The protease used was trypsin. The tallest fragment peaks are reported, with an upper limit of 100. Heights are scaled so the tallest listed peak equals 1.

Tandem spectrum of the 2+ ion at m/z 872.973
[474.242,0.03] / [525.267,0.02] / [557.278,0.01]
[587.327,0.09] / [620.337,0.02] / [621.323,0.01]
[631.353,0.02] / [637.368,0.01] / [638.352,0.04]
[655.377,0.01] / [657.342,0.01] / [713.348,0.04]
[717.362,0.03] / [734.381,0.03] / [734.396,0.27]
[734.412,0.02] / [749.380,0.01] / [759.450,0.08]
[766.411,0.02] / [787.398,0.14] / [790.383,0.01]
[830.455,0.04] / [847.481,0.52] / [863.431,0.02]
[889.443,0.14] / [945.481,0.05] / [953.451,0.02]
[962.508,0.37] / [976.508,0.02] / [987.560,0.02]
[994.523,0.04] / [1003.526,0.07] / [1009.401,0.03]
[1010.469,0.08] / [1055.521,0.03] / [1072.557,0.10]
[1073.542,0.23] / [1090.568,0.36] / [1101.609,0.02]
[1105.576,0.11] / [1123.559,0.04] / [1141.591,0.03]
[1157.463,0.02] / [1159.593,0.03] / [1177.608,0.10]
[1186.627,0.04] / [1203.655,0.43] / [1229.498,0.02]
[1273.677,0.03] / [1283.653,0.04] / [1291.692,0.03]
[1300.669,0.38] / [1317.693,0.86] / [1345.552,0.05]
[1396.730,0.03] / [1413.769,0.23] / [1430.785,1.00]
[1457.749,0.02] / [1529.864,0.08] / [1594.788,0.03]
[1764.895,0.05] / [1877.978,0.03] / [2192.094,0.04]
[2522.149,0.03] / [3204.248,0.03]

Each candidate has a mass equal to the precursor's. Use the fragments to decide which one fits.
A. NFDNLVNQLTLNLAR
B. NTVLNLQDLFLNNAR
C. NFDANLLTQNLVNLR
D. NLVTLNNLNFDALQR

Answer: B
The counts of b and y ions that match are 1 for A, 10 for B, 2 for C and 6 for D.

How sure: 99%
Interpreted peaks: {"y_4": 474.242, "y_5": 587.327, "y_6": 734.396, "y_7": 847.481, "y_8": 962.508, "y_9": 1090.568, "y_10": 1203.655, "y_11": 1317.693, "y_12": 1430.785, "b_6": 655.377, "y_6-NH3": 717.362, "y_7-NH3": 830.455, "y_8-NH3": 945.481, "y_9-H2O": 1072.557, "y_9-NH3": 1073.542, "y_10-NH3": 1186.627, "y_11-NH3": 1300.669, "b_5-NH3": 525.267, "b_6-H2O": 637.368, "b_6-NH3": 638.352, "b_7-NH3": 766.411, "b_9-NH3": 994.523, "b_10-NH3": 1141.591}